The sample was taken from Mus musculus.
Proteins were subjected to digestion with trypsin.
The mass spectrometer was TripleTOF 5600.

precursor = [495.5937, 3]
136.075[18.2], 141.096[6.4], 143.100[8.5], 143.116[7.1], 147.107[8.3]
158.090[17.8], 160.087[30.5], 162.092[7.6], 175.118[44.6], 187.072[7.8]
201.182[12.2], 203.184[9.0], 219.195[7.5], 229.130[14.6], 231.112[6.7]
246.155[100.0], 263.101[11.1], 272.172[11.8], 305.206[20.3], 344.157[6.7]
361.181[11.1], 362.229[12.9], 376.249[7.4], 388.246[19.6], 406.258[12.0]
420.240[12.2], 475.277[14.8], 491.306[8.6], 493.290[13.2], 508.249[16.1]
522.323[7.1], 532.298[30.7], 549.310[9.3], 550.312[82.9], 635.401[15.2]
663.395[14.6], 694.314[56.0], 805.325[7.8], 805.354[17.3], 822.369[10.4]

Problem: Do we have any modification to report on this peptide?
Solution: Yes. On the peptide: an iTRAQ 8-plex tag on the N-terminus.

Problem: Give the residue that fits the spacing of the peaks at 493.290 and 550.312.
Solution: The gap is 57.022, which matches glycine (G), residue mass 57.021.

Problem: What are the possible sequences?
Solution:
  (itraq8)-TSGLQGEFDAR (very high, 99%)

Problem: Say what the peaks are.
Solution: 175.118 (y1); 246.155 (y2); 361.181 (y3); 508.249 (y4); 694.314 (y6); 822.369 (y7); 406.258 (b1); 493.290 (b2); 550.312 (b3); 663.395 (b4); 158.090 (y1-NH3); 229.130 (y2-NH3); 344.157 (y3-NH3); 475.277 (b2-H2O); 532.298 (b3-H2O); 635.401 (a4); 187.072 (GE internal); 263.101 (FD internal)

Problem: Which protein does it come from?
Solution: Endoplasmic reticulum metallopeptidase 1 (Ermp1, Q3UVK0), residues 94 to 104.

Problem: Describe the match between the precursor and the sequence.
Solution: Theoretical m/z = 495.5931, thus error = +1.3 ppm.

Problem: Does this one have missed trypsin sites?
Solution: Zero missed sites.

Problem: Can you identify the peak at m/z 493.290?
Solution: You are looking at b2 at m/z 493.290, which corresponds to the first 2 residues (TS), charge 1+.